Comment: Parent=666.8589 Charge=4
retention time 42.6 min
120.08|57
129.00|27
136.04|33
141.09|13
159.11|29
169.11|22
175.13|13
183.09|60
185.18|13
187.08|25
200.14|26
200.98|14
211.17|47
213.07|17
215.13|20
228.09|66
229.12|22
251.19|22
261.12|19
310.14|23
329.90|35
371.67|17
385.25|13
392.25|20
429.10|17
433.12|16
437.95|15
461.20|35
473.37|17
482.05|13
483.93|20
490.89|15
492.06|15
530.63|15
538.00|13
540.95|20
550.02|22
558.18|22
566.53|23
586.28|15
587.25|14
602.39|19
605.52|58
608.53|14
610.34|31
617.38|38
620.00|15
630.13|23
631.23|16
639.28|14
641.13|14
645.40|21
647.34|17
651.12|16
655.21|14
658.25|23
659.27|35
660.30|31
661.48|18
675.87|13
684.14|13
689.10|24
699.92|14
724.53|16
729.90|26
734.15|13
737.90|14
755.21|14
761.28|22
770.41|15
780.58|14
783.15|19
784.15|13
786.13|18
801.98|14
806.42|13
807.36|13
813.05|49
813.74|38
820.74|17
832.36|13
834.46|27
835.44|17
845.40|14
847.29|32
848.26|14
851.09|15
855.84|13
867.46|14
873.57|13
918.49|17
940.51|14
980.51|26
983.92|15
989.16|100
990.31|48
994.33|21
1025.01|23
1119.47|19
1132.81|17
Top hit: LNPLLHPPDPIVINHFIESGAENK (99%)
Monoisotopic mass: 2663.4071 Da | Mass error: -0.2 ppm | Intensity explained: 24% | Bonds covered: 11 of 23 | Source protein: Brahma-associated protein of 60 kDa (Bap60, Q9VYG2) | Protein's organism: Drosophila melanogaster | Measured neutral mass: 2663.406 Da
Annotation: {"261.12": "y2", "461.20": "y4", "605.52": "y6", "734.15": "y7", "847.29": "y8", "994.33": "y9", "786.13": "y14^2+", "834.46": "y15^2+", "940.51": "y17^2+", "989.16": "y18^2+", "813.05": "y22^3+", "228.09": "b2", "200.14": "a2", "120.08": "imm(F)", "848.26": "y8 M+1"}

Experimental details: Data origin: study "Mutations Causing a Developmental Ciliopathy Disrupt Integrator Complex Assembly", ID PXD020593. Species listed for the study: Drosophila melanogaster and Homo sapiens. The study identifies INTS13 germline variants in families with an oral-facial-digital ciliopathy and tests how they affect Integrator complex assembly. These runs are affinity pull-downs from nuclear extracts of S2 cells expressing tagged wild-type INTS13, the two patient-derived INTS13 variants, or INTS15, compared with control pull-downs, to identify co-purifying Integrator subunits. Digestion protease: trypsin. Note that the instrument was Orbitrap Fusion. Fragment masses are of low resolution, good to about 0.5 m/z.